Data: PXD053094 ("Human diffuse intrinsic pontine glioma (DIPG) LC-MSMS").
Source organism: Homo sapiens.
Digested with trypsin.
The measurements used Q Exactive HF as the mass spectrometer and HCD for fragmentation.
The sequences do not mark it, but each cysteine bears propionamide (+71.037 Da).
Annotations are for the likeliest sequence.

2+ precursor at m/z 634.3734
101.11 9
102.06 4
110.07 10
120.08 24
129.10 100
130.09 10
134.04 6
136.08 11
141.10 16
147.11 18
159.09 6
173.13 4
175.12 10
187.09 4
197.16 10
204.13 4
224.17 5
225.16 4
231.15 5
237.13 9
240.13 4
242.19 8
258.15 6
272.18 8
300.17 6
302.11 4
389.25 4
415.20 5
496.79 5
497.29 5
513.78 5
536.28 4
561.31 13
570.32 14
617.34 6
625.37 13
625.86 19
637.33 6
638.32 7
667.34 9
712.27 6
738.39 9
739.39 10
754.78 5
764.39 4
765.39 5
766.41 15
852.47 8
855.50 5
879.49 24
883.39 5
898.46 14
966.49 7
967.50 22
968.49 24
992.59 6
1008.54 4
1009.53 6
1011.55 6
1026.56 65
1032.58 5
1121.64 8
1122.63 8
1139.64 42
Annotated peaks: -
Peptide call: unknown
Measured neutral mass: 1266.732 Da